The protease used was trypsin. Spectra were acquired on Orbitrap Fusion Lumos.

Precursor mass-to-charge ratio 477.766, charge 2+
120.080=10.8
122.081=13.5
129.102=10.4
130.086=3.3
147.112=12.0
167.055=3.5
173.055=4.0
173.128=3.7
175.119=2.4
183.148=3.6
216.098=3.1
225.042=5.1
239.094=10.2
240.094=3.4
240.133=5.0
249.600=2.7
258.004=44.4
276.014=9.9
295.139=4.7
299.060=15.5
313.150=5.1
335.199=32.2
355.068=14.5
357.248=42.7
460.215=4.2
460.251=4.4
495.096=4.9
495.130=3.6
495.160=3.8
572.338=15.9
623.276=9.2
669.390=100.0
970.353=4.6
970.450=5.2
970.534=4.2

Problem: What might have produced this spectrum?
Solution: GDLPSQPLK
Est. probability: 0.99
Runners-up: -

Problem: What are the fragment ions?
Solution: 147.112 is y(1) | 357.248 is y(3) | 572.338 is y(5) | 669.390 is y(6) | 335.199 is y(6)++ | 173.055 is b(2) | 129.102 is y(1)-H2O | 130.086 is y(1)-NH3 | 216.098 is SQ internal | 295.139 is PSQ-H2O internal | 313.150 is PSQ internal

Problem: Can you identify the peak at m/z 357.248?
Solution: Assignment for m/z 357.248: y(3), i.e. the last 3 residues (PLK), charge 1+.

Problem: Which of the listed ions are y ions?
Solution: y1, y3, y5 and y6.

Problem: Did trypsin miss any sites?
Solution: No missed sites.

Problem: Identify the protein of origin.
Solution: Uncharacterized protein (SS50377_14331, V6LMA0), residues 106 to 114.